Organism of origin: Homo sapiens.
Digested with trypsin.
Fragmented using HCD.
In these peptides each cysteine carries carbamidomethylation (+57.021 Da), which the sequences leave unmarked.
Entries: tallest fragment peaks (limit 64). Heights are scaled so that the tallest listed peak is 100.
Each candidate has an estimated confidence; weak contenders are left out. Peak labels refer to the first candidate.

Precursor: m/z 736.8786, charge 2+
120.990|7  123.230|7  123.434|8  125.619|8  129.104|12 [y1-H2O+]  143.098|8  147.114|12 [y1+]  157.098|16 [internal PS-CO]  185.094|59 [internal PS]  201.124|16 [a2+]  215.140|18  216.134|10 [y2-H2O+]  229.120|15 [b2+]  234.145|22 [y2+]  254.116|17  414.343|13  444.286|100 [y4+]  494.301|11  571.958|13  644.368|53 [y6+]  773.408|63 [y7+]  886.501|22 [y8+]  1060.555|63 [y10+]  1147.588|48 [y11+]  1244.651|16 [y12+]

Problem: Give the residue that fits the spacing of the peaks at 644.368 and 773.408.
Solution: The match is glutamate (E): gap 129.040, residue mass 129.043.

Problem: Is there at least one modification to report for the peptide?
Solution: None.

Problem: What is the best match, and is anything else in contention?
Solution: IDPSSSLEAEPLSK
Conf.: very strong
Alternative assignments: none close

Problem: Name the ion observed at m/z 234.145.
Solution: m/z 234.145 is y2+: the last 2 residues (SK), charge 1+.

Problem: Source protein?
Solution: Treslin (TICRR, Q7Z2Z1), residues 1578 to 1591.

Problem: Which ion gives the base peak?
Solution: Assignment for m/z 444.286: y4+, i.e. the last 4 residues (PLSK), charge 1+.

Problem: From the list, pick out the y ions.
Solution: y1, y2, y4, y6, y7, y8, y10, y11 and y12.